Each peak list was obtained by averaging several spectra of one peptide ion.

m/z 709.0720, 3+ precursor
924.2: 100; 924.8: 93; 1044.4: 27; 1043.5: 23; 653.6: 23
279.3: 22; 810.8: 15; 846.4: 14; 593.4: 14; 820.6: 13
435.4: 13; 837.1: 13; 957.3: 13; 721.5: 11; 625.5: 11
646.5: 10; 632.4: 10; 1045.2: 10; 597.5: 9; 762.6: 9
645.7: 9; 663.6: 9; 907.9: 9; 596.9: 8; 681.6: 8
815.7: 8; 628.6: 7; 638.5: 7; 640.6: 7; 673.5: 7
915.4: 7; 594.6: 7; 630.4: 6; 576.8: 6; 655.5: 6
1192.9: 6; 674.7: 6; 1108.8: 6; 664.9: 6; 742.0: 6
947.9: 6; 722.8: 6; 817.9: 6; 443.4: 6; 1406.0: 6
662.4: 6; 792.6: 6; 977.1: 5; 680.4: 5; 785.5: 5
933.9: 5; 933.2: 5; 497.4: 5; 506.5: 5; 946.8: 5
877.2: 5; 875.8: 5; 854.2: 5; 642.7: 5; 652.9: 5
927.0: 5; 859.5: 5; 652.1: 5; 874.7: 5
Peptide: VIVAIENPKDIIVQSARPY
Estimated probability: 0.99
Intensity explained: 42%; Residues whose order the peaks leave open: V1-I2, A4-I5, N7-P8, K9-I11, P18-Y19
Annotated peaks: y(2) (279.3) | y(3) (435.4) | y(4) (506.5) | y(5) (593.4) | b(6) (625.5) | y(11)^2 (645.7) | b(12)^2 (653.6) | y(6) (721.5) | y(13)-18^2 (742.0) | b(15)^2 (810.8) | y(14)^2 (815.7) | y(7) (820.6) | b(16)-18^2 (837.1) | b(16)^2 (846.4) | y(16)^2 (907.9) | b(17)^2 (924.2) | y(17)^2 (957.3) | b(11) (1192.9)

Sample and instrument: Organism(s): Arabidopsis thaliana. Acquired with CID fragmentation. Low-resolution MS/MS; allow 0.5 m/z on fragment masses.